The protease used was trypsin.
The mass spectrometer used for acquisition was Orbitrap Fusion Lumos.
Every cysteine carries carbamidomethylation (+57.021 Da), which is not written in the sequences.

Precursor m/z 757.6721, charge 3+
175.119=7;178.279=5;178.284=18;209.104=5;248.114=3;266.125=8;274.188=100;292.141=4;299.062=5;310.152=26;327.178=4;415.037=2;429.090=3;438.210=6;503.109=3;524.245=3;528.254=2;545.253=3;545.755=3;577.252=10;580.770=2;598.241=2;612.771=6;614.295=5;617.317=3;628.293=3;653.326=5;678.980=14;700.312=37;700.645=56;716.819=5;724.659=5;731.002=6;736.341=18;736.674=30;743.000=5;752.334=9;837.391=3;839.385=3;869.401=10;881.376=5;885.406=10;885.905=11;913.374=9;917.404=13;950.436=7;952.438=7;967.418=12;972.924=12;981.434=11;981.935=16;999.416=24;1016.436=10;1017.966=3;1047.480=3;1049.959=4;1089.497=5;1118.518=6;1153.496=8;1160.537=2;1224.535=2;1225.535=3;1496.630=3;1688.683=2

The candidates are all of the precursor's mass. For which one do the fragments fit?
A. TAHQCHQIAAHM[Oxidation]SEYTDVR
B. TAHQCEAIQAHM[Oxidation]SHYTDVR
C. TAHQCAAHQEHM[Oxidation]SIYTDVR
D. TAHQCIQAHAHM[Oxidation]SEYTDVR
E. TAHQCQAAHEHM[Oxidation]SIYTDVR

(D)
Per candidate, the matched b and y ions number 21 for A, 11 for B, 11 for C, 23 for D and 11 for E.

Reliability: 99%
Peaks accounted for: 175.12 y1; 209.10 internal-AH; 266.13 internal-HQ; 274.19 y2; 292.14 b3-18; 310.15 b3; 438.21 b4; 524.25 b9^2+; 545.25 y9-64^2+; 545.76 y9-64^2+ iso1; 577.25 y9^2+; 580.77 y10-64^2+; 598.24 b5; 612.77 y10^2+; 628.29 b11^2+; 653.33 y5; 700.31 y17^3+; 700.65 y17^3+ iso1; 716.82 y12^2+; 736.34 parent-64^3+; 736.67 parent-64^3+ iso1; 837.39 y14^2+; 839.39 b7; 869.40 y7; 885.41 y15-64^2+; 885.91 y15-64^2+ iso1; 917.40 y15^2+; 952.44 y8-64; 972.92 y16-17^2+; 981.43 y16^2+; 981.94 y16^2+ iso1; 999.42 b17^2+; 1016.44 y8; 1017.97 y17-64^2+; 1047.48 b9; 1049.96 y17^2+; 1089.50 y9-64; 1118.52 b10; 1153.50 y9; 1160.54 y10-64; 1224.54 y10; 1225.54 y10 iso1